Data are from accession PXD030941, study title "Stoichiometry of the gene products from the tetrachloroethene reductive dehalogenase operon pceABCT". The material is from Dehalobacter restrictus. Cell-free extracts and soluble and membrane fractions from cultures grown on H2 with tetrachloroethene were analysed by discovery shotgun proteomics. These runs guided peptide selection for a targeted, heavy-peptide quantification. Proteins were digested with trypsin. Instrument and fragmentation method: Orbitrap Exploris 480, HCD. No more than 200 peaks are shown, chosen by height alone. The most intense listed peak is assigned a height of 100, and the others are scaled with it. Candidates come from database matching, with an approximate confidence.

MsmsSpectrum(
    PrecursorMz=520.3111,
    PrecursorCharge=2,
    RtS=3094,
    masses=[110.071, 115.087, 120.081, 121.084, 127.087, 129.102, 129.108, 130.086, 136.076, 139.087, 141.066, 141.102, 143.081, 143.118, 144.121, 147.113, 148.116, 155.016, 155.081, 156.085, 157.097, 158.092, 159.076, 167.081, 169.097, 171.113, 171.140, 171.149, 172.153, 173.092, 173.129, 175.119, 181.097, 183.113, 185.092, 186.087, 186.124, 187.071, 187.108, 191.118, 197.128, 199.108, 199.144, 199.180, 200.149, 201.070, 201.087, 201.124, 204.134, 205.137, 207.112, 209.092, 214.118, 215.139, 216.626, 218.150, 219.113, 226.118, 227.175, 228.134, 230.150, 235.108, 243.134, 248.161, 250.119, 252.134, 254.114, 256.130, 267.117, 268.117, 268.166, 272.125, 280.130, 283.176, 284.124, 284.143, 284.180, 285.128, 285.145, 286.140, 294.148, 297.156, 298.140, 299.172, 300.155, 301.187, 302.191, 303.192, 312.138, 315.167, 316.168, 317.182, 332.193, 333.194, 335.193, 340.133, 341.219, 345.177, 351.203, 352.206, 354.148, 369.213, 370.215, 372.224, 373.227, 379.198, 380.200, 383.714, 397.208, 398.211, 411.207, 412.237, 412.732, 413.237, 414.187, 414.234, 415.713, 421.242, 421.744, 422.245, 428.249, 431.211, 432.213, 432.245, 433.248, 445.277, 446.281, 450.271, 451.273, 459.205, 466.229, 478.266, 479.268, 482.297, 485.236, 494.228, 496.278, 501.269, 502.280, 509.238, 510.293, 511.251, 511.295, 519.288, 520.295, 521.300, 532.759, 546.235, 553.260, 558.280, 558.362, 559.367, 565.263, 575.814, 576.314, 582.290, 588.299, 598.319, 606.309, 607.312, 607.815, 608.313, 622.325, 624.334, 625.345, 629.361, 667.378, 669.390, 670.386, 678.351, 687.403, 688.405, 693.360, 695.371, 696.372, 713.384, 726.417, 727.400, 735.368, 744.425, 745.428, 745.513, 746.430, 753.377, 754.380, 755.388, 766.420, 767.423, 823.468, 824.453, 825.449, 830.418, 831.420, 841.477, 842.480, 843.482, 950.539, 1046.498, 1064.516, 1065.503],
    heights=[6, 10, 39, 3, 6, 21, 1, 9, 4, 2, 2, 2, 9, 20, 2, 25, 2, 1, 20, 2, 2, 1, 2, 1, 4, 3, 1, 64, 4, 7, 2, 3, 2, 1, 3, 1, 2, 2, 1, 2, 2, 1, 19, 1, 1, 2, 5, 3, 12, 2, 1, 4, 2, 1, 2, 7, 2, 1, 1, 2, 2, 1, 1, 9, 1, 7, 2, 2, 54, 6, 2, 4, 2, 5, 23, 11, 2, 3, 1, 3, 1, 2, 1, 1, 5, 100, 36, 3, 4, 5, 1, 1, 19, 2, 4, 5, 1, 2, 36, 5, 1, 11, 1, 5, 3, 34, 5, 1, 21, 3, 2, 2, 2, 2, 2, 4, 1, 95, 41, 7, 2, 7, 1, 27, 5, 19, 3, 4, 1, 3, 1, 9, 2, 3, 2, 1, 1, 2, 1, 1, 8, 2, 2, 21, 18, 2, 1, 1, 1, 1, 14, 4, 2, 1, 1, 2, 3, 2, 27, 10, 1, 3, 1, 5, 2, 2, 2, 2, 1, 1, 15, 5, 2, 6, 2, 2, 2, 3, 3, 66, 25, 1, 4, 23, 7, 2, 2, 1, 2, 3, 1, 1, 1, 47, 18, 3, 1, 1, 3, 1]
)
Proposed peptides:
1. VVPGEIINAK, near certain
Mods: none
Elemental formula: C47H82N12O14
Calculated mass: 1038.6073 Da
Precursor mass error: +0.3 ppm
Share of listed intensity explained: 43%
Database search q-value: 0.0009
Protein: 3-isopropylmalate dehydratase large subunit (leuC, A0A857DJJ4)
Measured neutral mass: 1038.608 Da
Stretches of unproven order: none
Marked peaks: 129.102: y1-H2O | 130.086: y1-NH3 | 147.113: y1 | 148.116: y1 isotope | 171.149: a2 | 172.153: a2 isotope | 199.144: b2 | 200.149: b2 isotope | 201.124: y2-NH3 | 218.150: y2 | 284.124: int. PGE | 285.128: int. PGE isotope | 299.172: int. INA | 300.155: int. GEI | 315.167: y3-NH3 | 316.168: y3-NH3 isotope | 332.193: y3 | 333.194: y3 isotope | 341.219: int. IIN | 397.208: int. PGEI | 398.211: int. PGEI isotope | 412.237: y8-H2O++ | 412.732: y8-NH3++ | 413.237: int. GEII | 421.242: y8++ | 421.744: y8++ isotope | 422.245: y8++ 2nd isotope | 428.249: y4-NH3 | 445.277: y4 | 446.281: y4 isotope | 510.293: int. PGEII | 511.295: int. PGEII isotope | 558.362: y5 | 559.367: y5 isotope | 624.334: int. PGEIIN | 669.390: y6-H2O | 687.403: y6 | 688.405: y6 isotope | 726.417: y7-H2O | 727.400: y7-NH3 | 744.425: y7 | 745.428: y7 isotope | 746.430: y7 2nd isotope | 823.468: y8-H2O | 824.453: y8-NH3 | 825.449: y8-NH3 isotope | 841.477: y8 | 842.480: y8 isotope | 843.482: y8 2nd isotope
Likely co-fragmented peptide: AAAEAEALHALSQM[Oxidation]K (3+), giving 143.081: b2 | 214.118: b3 | 294.148: y2 | 509.238: y4 | 622.325: y5 | 693.360: y6 | 830.418: y7